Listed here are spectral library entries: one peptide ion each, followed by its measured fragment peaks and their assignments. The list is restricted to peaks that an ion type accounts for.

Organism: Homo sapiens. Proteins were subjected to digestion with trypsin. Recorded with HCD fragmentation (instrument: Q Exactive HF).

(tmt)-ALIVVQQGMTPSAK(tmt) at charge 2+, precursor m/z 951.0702
227.175; 4 internal-LI
230.170; 61 cleaved tag
273.212; 17 a1
301.207; 59 b1
376.276; 25 y1
386.296; 19 a2
414.291; 100 b2
447.313; 14 y2
499.381; 17 a3
527.376; 98 b3
534.345; 6 y3
598.448; 6 a4
626.444; 75 b4
631.398; 83 y4
697.517; 5 a5
725.512; 28 b5
732.446; 16 y5
853.570; 11 b6
863.484; 5 y6
920.508; 18 y7
981.631; 5 b7
1031.541; 4 y8-NH3
1038.651; 7 b8
1048.567; 6 y8
1159.600; 6 y9-NH3
1176.627; 5 y9
1275.694; 6 y10
Estimated confidence: 0.99

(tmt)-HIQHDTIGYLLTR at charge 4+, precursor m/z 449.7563
110.072; 91 imm(H)
136.076; 100 imm(Y)
158.092; 17 y1-NH3
175.119; 58 y1
187.144; 7 internal-TI-CO
215.139; 7 internal-TI
230.170; 47 cleaved tag
253.093; 25 internal-HD
259.140; 16 y2-NH3
276.167; 34 y2
304.690; 8 b3^2+
339.234; 8 a1
367.229; 43 b1
373.219; 16 b4^2+
389.251; 71 y3
430.732; 81 b5^2+
472.251; 37 b6-H2O^2+
480.313; 33 b2
481.256; 33 b6^2+
502.335; 35 y4
566.310; 11 b8^2+
608.372; 69 b3
722.420; 12 y6
Estimated confidence: 0.99

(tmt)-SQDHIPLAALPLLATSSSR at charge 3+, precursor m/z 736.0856
110.072; 85 imm(H)
175.119; 17 y1
183.149; 53 internal-IP-CO
211.144; 48 internal-IP
230.170; 54 cleaved tag
282.181; 51 internal-PLA
324.228; 10 internal-IPL
353.218; 25 internal-PLAA
405.719; 21 b5^2+
510.788; 11 b7^2+
560.288; 95 b3
608.300; 13 y6
669.352; 20 a4
697.347; 100 b4
721.384; 16 y7
782.437; 14 a5
810.431; 38 b5
834.467; 9 y8
931.521; 98 y9
1115.642; 10 y11
1186.678; 12 y12
1396.817; 16 y14
Estimated confidence: 0.99

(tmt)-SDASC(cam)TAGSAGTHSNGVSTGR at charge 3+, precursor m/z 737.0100
110.072; 92 imm(H)
133.043; 13 imm(C(cam))
175.119; 24 y1
230.170; 32 cleaved tag
317.202; 14 b1
333.188; 13 y3
432.229; 46 b2
448.721; 15 y9-H2O^2+
457.725; 13 y9^2+
503.266; 33 b3
576.310; 25 y6
590.298; 45 b4
673.327; 11 y7-NH3
690.354; 32 y7
722.333; 29 a5
750.328; 39 b5
777.384; 100 y8
833.367; 17 b6-H2O
851.377; 17 b6
914.445; 23 y9
922.415; 13 b7
1038.471; 12 a9
1066.468; 19 b9
1072.510; 21 y11
1137.509; 12 b10
1287.604; 11 y14
Estimated confidence: 0.99

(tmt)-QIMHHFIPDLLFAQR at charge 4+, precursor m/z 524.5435
110.072; 100 imm(H)
120.081; 67 imm(F)
158.093; 6 y1-NH3
175.119; 28 y1
200.103; 6 internal-AQ
213.087; 17 internal-PD
230.170; 11 cleaved tag
257.140; 6 internal-HF-CO
285.135; 9 internal-HF
286.151; 10 y2-NH3
303.178; 9 y2
326.171; 7 internal-IPD
357.188; 5 y3-NH3
358.229; 11 b1
370.210; 5 b4^2+
374.215; 33 y3
438.739; 60 b5^2+
471.313; 14 b2
504.257; 6 y4-NH3
512.274; 35 b6^2+
521.283; 69 y4
568.816; 10 b7^2+
602.354; 31 b3
634.367; 12 y5
674.856; 6 b9^2+
711.418; 15 a4
739.413; 86 b4
876.472; 7 b5
Estimated confidence: 0.99

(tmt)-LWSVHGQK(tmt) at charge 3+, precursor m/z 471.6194
110.072; 100 imm(H)
159.092; 5 imm(W)
195.088; 6 internal-HG
230.170; 47 cleaved tag
315.259; 8 a1
343.254; 18 b1
349.711; 5 y4^2+
376.276; 23 y1
487.308; 6 y2-NH3
501.339; 3 a2
504.334; 7 y2
529.334; 15 b2
561.356; 31 y3
588.372; 7 a3
598.355; 11 b3-H2O
616.366; 34 b3
681.392; 6 y4-NH3
687.440; 7 a4
697.424; 5 b4-H2O
698.414; 5 y4
715.434; 10 b4
Estimated confidence: 0.99